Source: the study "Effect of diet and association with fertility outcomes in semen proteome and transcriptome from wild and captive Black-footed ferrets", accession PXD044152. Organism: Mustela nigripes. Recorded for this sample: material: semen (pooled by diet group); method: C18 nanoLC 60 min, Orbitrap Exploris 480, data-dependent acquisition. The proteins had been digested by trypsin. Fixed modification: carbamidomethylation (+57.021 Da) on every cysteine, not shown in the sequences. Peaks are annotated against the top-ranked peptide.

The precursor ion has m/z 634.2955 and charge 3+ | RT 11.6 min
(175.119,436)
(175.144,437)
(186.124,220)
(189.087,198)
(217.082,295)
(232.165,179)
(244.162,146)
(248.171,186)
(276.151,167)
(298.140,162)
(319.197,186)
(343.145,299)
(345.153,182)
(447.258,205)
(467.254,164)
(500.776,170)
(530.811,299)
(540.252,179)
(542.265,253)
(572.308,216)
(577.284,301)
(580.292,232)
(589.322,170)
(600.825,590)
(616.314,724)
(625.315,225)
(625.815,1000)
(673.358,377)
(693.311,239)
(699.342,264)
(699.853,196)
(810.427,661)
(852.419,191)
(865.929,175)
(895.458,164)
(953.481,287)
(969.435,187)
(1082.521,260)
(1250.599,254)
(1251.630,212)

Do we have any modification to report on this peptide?
No.

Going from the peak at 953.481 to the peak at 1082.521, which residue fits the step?
The two peaks differ by 129.040; this matches glutamate (E), residue mass 129.043.

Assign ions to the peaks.
mz,ion
175.119,y1
580.292,y4
852.419,y7
953.481,y8
1082.521,y9
577.284,y10(2+)
1250.599,y11
625.815,y11(2+)
699.342,y12(2+)
298.140,PAE internal

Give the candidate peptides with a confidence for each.
GTSEEFPAETSGKYNQR
Certainty: firm

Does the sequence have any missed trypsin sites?
1 left uncut: after K13.

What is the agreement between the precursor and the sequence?
A theoretical m/z of 634.2939 puts the error at +2.5 ppm.